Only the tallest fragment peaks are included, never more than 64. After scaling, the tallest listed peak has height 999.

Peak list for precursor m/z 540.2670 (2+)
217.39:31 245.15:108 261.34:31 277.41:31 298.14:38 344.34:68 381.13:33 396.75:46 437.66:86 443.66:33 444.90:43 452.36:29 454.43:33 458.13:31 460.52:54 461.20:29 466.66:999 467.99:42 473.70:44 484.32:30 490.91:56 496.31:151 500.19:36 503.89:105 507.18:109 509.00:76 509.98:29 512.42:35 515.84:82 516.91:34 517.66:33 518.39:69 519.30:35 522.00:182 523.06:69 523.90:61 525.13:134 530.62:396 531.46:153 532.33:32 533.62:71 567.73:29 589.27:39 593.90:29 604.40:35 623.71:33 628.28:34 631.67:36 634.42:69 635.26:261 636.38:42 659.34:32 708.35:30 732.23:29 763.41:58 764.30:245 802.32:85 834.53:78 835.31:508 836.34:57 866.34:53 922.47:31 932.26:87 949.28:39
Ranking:
- FPAEQYYR(+6.02): 99%
Chemical formula: C45[13C]6H68N12O14 | Monoisotopic mass: 1078.5179 Da | Explained intensity: 43% | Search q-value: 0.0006 | Organism: Mus musculus | Measured neutral mass: 1078.519 Da
Annotated peaks:
245.15	b2+
298.14	b3-H2O+
466.66	y7++
507.18	y3+
635.26	y4+
636.38	y4+ iso1
764.30	y5+
835.31	y6+
836.34	y6+ iso1
932.26	y7+

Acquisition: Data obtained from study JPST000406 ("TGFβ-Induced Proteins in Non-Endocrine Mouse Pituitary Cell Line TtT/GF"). The sample is from Mus musculus. The sample: strain: TtT/GF; material: cultured cells; silac mix: vehicle (light) and TGFβ (heavy); fraction: fraction 11. The proteins were cleaved with trypsin. The measurements were made on LTQ Orbitrap. MS2 resolution: low (0.5 m/z tolerance).